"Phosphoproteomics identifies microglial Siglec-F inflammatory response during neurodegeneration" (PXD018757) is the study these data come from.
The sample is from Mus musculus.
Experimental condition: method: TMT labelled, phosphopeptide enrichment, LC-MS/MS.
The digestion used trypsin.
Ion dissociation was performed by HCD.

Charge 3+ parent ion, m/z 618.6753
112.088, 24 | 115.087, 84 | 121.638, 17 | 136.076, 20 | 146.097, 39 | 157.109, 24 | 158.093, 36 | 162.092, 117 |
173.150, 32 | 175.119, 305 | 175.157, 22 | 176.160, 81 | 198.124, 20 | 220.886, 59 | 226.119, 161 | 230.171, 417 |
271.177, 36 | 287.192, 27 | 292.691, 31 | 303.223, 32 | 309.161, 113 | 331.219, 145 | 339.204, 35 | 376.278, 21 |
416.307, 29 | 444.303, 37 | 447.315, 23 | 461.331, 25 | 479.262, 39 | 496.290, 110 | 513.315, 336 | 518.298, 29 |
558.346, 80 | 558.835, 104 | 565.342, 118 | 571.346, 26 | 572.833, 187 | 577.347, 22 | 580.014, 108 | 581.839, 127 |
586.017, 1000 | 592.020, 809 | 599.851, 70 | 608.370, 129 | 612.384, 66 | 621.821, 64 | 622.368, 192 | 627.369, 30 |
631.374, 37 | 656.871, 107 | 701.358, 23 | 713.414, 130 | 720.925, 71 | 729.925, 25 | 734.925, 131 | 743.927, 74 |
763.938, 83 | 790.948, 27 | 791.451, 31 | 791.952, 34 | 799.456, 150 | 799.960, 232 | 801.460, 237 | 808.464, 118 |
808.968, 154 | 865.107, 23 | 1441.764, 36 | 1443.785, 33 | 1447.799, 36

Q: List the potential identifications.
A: [TMT6plex]-TLNS[Phospho]C[Carbamidomethyl]K[TMT6plex]VPQIR - 99%

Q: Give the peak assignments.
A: [(586.02, "parent-H3PO4+++"), (230.17, "tag ion"), (513.32, "y4"), (175.12, "y1"), (622.37, "b7-H3PO4++"), (572.83, "b6-H3PO4++"), (226.12, "int(PQ)"), (331.22, "b1"), (734.93, "b9-H3PO4++"), (713.41, "y10-H3PO4++"), (565.34, "y7++"), (496.29, "y4-NH3"), (656.87, "y9-H3PO4++"), (558.35, "b3"), (599.85, "y8-H3PO4++"), (612.38, "y5"), (621.82, "b6++"), (444.30, "b2"), (271.18, "y2-NH3"), (158.09, "y1-NH3"), (339.20, "int(PQI)"), (303.22, "a1"), (627.37, "b4-H3PO4"), (518.30, "int(C[Carbamidomethyl]K[TMT6plex])"), (416.31, "a2"), (157.11, "y1-H2O"), (112.09, "imm(R-NH3)"), (198.12, "int(PQ-CO)")]

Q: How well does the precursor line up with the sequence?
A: The calculated m/z comes out at 618.6739, for an error of +2.2 ppm.

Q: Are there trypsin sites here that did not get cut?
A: n = 1; after K6.